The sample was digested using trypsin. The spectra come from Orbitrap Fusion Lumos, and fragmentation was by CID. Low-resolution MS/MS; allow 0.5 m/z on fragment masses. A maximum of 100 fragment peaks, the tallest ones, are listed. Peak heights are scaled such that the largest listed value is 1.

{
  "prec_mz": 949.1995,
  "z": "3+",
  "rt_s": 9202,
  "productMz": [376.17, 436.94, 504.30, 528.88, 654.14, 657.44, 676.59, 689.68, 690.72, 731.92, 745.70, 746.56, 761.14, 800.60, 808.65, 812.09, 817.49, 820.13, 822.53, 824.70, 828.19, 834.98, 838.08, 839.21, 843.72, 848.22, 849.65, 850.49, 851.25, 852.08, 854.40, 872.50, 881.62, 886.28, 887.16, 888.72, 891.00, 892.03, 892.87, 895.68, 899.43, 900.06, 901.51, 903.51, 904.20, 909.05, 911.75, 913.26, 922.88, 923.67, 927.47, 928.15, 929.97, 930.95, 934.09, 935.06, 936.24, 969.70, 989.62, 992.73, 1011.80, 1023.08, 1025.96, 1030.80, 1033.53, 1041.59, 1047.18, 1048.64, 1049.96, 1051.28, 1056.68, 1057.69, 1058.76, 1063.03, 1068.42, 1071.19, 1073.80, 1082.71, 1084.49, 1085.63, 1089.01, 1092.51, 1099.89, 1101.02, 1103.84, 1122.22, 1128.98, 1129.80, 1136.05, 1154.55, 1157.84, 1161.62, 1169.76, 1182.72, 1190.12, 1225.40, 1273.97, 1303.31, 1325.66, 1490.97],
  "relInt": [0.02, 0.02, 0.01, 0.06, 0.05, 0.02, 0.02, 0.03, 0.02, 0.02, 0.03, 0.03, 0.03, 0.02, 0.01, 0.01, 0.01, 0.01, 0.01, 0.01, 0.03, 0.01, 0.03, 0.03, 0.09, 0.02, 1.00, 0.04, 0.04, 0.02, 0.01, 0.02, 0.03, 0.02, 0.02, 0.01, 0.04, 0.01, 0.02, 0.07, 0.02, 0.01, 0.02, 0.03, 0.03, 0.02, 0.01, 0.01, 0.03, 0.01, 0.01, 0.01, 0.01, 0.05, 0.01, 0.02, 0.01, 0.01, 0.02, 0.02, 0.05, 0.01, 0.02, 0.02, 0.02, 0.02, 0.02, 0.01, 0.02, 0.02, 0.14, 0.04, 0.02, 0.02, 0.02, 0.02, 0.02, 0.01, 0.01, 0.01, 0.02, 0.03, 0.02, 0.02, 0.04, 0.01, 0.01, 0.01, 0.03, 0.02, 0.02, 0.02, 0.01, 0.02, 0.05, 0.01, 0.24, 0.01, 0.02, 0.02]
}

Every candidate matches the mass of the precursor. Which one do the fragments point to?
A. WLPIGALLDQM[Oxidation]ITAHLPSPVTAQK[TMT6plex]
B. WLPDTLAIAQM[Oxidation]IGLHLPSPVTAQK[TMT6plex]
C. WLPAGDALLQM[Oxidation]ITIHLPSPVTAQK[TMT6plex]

Option C: WLPAGDALLQM[Oxidation]ITIHLPSPVTAQK[TMT6plex]. b and y ion matches: 17 for A, 15 for B and 25 for C.

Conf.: confident
Peaks accounted for: 376.17 y1 | 872.50 y6 | 1056.68 y8 | 528.88 y8++ | 761.14 y12++ | 891.00 y14++ | 1011.80 y16++ | 1103.84 y18++ | 1273.97 y22++ | 849.65 y22+++ | 895.68 b16++ | 1136.05 b21++ | 843.72 y22-H2O+++ | 1057.69 y8 13C